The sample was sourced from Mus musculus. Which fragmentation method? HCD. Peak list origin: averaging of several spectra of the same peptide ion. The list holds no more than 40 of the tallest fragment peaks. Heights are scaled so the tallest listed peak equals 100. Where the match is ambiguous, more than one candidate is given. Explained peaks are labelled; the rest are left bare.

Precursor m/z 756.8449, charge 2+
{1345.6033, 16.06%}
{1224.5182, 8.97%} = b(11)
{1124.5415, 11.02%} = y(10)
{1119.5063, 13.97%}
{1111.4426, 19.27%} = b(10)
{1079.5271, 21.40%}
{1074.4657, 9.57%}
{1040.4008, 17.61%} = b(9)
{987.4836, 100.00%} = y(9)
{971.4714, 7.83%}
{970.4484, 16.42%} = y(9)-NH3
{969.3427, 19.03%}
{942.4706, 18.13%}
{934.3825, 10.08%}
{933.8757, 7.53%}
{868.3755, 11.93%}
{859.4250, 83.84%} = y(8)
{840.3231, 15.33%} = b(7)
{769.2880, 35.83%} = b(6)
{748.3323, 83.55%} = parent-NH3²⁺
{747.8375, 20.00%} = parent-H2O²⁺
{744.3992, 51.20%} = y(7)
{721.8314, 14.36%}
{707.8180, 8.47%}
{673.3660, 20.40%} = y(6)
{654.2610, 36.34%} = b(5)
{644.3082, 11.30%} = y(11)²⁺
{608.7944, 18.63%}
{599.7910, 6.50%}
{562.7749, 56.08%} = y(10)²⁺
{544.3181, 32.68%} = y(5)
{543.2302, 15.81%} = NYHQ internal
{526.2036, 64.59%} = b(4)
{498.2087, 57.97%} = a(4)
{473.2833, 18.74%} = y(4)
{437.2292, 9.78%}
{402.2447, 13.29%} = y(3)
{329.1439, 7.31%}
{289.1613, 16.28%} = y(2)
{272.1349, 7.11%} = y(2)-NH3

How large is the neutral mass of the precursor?
A neutral mass of 1511.675 Da follows from (m/z − 1.00728) × 2.

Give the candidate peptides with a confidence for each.
Q(pyro)NYHQDAEAAINR
Estimated probability: 99%
Alternative assignments: none close

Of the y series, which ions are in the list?
y2, y3, y4, y5, y6, y7, y8, y9, y10 and y11.

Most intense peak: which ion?
m/z 987.4836 is labelled y(9), which refers to the last 9 residues (QDAEAAINR), charge 1+.

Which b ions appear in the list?
b4, b5, b6, b7, b9, b10 and b11.